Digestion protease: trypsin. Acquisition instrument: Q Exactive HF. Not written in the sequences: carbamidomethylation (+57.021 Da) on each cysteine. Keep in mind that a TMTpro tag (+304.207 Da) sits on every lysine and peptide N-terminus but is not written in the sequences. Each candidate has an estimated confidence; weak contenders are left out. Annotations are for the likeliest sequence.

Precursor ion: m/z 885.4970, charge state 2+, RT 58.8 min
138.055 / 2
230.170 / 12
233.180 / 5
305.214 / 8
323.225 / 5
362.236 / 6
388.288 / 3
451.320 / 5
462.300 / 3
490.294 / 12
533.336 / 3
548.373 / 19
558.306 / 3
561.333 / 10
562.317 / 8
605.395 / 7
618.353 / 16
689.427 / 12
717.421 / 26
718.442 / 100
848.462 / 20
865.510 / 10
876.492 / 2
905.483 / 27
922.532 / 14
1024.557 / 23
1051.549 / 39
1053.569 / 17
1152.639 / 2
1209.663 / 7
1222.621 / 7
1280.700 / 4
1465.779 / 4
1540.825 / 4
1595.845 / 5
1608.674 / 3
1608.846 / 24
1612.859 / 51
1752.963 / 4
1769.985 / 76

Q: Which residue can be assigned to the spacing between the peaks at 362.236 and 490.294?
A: The residue matching the gap of 128.058 is glutamine (Q), residue mass 128.059.

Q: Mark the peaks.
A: whole tag = 305.214, b_1 = 362.236, y_1 = 451.320, a_2 = 462.300, b_2 = 490.294, a_3 = 533.336, y_2 = 548.373, b_3 = 561.333, y_3 = 605.395, b_4 = 618.353, a_5 = 689.427, b_5 = 717.421, y_4 = 718.442, b_6 = 848.462, y_5 = 865.510, parent-H2O^2+ = 876.492, b_7 = 905.483, y_6 = 922.532, y_7 = 1053.569, y_8 = 1152.639, y_9 = 1209.663, b_10 = 1222.621, y_10 = 1280.700, parent = 1769.985

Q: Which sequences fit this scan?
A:
#1 GQAGVMGFP(+15.99)GPK: 0.99